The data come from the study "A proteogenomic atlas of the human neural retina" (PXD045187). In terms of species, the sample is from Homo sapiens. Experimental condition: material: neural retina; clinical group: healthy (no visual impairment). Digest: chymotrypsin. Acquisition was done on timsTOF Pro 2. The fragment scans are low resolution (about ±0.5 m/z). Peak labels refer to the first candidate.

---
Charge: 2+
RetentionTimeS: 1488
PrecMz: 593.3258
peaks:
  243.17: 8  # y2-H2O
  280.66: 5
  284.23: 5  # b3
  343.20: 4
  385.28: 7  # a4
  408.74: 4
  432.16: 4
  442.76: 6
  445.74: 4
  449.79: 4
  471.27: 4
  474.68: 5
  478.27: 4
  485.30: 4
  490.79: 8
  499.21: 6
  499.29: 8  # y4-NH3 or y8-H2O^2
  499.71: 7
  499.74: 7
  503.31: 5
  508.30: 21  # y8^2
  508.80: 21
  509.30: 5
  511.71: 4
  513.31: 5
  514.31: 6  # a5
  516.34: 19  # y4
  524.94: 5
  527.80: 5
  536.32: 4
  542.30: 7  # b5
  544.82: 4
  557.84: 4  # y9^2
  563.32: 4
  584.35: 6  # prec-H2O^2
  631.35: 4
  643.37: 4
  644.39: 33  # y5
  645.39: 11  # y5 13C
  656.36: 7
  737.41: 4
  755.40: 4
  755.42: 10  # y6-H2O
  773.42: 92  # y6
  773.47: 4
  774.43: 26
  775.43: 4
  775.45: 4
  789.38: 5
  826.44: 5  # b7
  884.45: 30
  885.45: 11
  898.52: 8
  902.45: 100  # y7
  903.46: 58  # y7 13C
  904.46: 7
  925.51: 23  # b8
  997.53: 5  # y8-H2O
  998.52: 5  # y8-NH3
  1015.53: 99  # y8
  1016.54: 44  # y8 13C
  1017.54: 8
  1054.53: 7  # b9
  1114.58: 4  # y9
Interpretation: AVLEEQRVEL [99%]
Chemical formula: C51H88N14O18
Calculated mass: 1184.6401 Da
Matched intensity: 69%
Organism: Homo sapiens
Order not shown by the fragments: none